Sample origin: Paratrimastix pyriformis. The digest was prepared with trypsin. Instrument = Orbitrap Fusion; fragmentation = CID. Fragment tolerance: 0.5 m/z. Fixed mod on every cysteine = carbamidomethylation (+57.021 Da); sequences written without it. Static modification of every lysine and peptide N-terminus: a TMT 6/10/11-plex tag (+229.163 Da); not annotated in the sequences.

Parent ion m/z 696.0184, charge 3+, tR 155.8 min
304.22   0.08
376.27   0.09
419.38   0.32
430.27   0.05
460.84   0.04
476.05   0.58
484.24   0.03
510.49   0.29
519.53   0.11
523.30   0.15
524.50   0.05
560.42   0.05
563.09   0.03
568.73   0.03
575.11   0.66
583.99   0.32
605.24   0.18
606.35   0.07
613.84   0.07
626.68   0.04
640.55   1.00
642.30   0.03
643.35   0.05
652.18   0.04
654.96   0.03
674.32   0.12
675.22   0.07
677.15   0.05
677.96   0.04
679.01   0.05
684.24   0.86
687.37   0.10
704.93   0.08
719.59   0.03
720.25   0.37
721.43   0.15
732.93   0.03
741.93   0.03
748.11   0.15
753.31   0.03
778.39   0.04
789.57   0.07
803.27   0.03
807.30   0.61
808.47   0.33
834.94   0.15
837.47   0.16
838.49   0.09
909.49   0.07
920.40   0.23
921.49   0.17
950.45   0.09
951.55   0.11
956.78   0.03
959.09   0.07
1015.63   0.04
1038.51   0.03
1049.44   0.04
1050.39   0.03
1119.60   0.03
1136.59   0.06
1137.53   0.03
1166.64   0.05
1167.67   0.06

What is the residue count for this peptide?
The peptide is 15 residues long.

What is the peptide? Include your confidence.
1. SLPFYLSEISDWDER, 99%

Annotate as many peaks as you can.
y2 = 304.22, b5^2+ or y3 = 419.38, b2 = 430.27, y7^2+ = 460.84, b7-H2O^2+ = 510.49, b7^2+ = 519.53, y9^2+ = 568.73, b8-H2O^2+ = 575.11, b8^2+ = 583.99, y4 = 605.24, y4 isotope = 606.35, b9^2+ = 640.55, b4 = 674.32, b4 isotope = 675.22, b10^2+ = 684.24, y5 = 720.25, y5 isotope = 721.43, y6 = 807.30, y6 isotope = 808.47, b5 = 837.47, b5 isotope = 838.49, y7 = 920.40, y7 isotope = 921.49, b6 = 950.45, y8 = 1049.44, y9 = 1136.59, y9 isotope = 1137.53, b8 = 1166.64

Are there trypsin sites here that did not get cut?
None.

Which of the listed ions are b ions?
b2, b4, b5, b6, b7, b8, b9 and b10.

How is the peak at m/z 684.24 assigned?
At m/z 684.24 the ion is b10^2+, which denotes the first 10 residues (SLPFYLSEIS), charge 2+.